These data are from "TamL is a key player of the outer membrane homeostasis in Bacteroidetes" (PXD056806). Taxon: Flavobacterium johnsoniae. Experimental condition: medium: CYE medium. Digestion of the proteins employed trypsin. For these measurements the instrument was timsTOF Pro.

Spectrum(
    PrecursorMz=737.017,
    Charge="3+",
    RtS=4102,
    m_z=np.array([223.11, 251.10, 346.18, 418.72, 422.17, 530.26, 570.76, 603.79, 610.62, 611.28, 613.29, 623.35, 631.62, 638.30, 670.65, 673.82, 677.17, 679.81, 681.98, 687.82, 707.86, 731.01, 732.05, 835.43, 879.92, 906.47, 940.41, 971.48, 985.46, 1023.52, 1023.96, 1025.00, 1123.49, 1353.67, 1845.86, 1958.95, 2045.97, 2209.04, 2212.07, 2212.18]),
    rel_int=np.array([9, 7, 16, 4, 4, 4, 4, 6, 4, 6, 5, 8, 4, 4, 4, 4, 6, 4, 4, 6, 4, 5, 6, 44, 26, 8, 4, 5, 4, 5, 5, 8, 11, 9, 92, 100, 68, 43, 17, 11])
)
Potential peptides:
- YSLSQNYFHYAPDATYLR	secure
Modifications: none; Share of listed intensity explained: 78%; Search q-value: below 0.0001; Residues whose order the peaks leave open: Q5-Y7, P12-D13, A14-R18
Matched peaks:
223.11	a2
251.10	b2
346.18	b3-18
570.76	b9^2
603.79	y10^2
623.35	y5
731.01	precursor-18^3
835.43	y7
879.92	y14^2
906.47	y8
1123.49	b9-17
1353.67	y11
1845.86	y15
1958.95	y16
2045.97	y17
2209.04	precursor